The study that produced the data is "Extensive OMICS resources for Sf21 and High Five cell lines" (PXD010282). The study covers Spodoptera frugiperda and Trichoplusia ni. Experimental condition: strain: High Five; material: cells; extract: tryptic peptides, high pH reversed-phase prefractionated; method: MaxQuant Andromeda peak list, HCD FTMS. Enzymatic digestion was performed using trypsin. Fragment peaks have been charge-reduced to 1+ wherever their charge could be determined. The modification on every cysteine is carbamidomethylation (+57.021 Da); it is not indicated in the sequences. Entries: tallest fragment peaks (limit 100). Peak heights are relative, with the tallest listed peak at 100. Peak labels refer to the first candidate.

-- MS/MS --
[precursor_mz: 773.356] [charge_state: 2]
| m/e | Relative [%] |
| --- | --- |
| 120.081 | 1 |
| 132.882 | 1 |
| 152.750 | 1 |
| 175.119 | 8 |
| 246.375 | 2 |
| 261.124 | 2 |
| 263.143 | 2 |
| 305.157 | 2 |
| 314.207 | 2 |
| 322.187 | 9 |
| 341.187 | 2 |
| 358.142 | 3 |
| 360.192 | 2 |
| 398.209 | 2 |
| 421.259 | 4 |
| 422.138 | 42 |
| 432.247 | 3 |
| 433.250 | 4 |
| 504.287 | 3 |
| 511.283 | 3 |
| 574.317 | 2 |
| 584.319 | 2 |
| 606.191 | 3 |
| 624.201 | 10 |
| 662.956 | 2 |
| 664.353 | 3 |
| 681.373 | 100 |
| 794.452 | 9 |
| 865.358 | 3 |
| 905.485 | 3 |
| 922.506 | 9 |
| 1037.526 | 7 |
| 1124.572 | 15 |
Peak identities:
  175.119 y1 +R
  322.187 y2 +F
  421.259 y3 +V
  584.319 y4 +Y
  681.373 y5 +P
  794.452 y6 +I
  922.506 y7 +Q
  1037.526 y8 +D
  1124.572 y9 +S
  422.138 b3 +(-17.03)-QYM(+15.99)
  624.201 b5 +SD
  305.157 y2-NH3
  664.353 y5-NH3
  905.485 y7-NH3
  358.142 b3-CH4SO
  606.191 b5-H2O
  261.124 internal-PY
  360.192 internal-PYV
  120.081 immonium F
Best candidate: (-17.03)-QYM(+15.99)SDQIPYVFR
P(correct): 0.99
Chemical formula: C71H100N16O21S
Matched intensity: 88%
Bonds covered: 9 of 11
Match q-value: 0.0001
Protein match: Xaa-Pro aminopeptidase 3 (LOC113494580, A0A7E5VKQ5)
Position in protein: 108-119
Precursor neutral mass: 1544.697 Da